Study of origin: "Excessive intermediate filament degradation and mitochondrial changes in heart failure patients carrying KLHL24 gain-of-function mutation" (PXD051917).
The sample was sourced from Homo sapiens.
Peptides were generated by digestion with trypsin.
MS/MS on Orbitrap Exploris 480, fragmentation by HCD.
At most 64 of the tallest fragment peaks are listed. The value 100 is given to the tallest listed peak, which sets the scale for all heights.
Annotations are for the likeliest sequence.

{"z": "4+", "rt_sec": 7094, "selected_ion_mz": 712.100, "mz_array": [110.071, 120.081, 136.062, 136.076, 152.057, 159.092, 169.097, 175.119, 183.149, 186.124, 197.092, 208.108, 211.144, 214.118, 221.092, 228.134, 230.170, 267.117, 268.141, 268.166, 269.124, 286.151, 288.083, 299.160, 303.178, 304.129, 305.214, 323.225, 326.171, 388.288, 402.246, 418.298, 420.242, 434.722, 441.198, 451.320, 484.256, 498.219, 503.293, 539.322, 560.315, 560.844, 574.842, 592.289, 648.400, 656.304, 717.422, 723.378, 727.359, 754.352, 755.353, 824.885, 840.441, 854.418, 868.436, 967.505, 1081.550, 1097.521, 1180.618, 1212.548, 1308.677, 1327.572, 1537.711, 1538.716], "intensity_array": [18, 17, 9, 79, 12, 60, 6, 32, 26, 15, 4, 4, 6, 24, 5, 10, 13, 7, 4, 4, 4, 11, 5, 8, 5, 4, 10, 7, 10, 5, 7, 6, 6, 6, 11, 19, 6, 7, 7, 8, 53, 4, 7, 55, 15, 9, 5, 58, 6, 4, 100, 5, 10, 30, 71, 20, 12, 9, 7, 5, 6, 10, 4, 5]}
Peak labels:
- 136.076: imm. Y
- 159.092: imm. W
- 175.119: y1
- 183.149: internal PI-CO
- 186.124: internal VN-CO
- 211.144: internal PI
- 214.118: internal VN
- 221.092: internal YG
- 228.134: internal VQ
- 286.151: y2-NH3
- 288.083: internal DDG
- 303.178: y2
- 305.214: intact tag
- 326.171: internal PID
- 402.246: y3
- 420.242: b1
- 441.198: internal PIDD
- 498.219: internal PIDDG
- 503.293: y4
- 560.315: y5
- 592.289: b3
- 723.378: y6
- 727.359: a4
- 755.353: b4
- 840.441: a5
- 854.418: y7
- 868.436: b5
- 967.505: b6
- 1081.550: b7
- 1097.521: y9
- 1180.618: b8
- 1212.548: y10
- 1308.677: b9
- 1327.572: y11
- 1537.711: y13
- 1538.716: y13 iso1
Candidate sequences:
1. (tmtpro)-DGDYIVNVQPIDDGWMYGTVQR: 0.99
Formula: C120[13C]7H190N30[15N]2O40S; Intensity explained: 78%; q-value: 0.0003; Neutral mass: 2844.371 Da; Residues whose order the peaks leave open: G2-D3, P10-I11, G14-W15